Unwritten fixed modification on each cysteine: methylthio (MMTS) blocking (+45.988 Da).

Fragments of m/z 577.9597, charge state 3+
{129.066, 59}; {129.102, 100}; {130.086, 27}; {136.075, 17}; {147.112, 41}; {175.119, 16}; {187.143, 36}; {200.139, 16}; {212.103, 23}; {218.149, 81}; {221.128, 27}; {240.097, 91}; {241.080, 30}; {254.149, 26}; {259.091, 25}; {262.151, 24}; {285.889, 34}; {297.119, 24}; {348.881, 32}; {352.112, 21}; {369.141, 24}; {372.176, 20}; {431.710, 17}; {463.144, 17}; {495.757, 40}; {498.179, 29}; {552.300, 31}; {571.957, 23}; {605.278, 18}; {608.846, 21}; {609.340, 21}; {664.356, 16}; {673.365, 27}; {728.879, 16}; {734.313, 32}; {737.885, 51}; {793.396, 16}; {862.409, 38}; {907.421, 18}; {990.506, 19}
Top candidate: EQEELIKKEEEEAK, 99%
PTMs: none; Chemical formula: C73H122N18O30; Error: -0.1 ppm; Intensity explained: 67%; Bond coverage: 10 of 13; Observed mass: 1730.857 Da
Peak labels: y1 +K = 147.112; y2 +A = 218.149; y5 +EEE = 605.278; y6 +E = 734.313; y7 +K = 862.409; y7++ = 431.710; y8 +K = 990.506; y8++ = 495.757; y9++ +I = 552.300; y10++ +L = 608.846; y11++ +E = 673.365; y12++ +E = 737.885; y1-H2O = 129.102; y1-NH3 = 130.086; y2-H2O = 200.139; y11-H2O++ = 664.356; y12-H2O++ = 728.879; b2-H2O = 240.097; b2-NH3 = 241.080; b3-H2O = 369.141; b4-H2O = 498.179; precursor-H2O+++ = 571.957; internal-EE = 259.091; internal-EEL = 372.176

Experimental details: Taxonomy: Saccharomyces cerevisiae. Recorded for this sample: material: whole cell lysate, affinity pulldown eluate; medium: YPD; time: mid-exponential phase. The digestion used trypsin. What were the spectra measured on? Q Exactive.